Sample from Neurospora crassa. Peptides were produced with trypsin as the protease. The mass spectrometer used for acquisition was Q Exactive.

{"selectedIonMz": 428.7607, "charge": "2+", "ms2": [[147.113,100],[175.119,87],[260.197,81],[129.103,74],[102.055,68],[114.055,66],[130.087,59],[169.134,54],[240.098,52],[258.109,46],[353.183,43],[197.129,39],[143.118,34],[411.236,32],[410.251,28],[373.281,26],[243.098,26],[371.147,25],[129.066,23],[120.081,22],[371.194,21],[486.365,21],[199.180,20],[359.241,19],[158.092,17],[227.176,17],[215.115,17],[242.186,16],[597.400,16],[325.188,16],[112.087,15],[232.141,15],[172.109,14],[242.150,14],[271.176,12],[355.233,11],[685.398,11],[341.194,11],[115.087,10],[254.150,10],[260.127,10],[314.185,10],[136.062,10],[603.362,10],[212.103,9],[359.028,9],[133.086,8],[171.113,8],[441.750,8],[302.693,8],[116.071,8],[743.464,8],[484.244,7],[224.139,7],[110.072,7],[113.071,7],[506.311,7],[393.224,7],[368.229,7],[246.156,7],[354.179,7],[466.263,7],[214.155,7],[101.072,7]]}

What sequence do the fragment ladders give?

Precursor m/z 428.7607 at 2+ works out to 855.507 Da neutral mass.

y ions in order from the C-terminus, measured from water plus a proton (19.018):
y1 147.113: +128.095 = K
y2 260.197: +113.084 = L/I
y3 373.281: +113.084 = L/I
y4 486.365: +113.084 = L/I
y6 743.464: +257.099 = possibly A + W, or E + Q
Intact peptide (MH+) less the final y ion: 113.05 = A with the terminal +42.01

Reading the b ions from the N-terminus, with a proton (1.007) as the start:
b1 114.055: +113.048 = A with the terminal +42.01
b2 243.098: +129.043 = E
b4 484.244: +241.146 = possibly L/I + Q
Taking water and the last b ion from MH+ leaves 354.26 = a gap, not read here

From b 243.098, y 486.365 and the neutral mass: 128.06 = Q

Result: (+42.01)-AEQLILK, 855.507 Da (calculated). Telling L from I takes more than these masses.

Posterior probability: 99%
Assigned peaks: y1 = 147.113, y2 = 260.197, y1-H2O = 129.103, Imm-E = 102.055, b1 = 114.055, y1-NH3 = 130.087, EQL-H2O internal = 353.183, y3 = 373.281, b2 = 243.098, EQL internal = 371.194, y4 = 486.365, y2-H2O = 242.186, y5-NH3 = 597.400, QLI internal = 355.233, y6 = 743.464, b4 = 484.244, Imm-Q = 101.072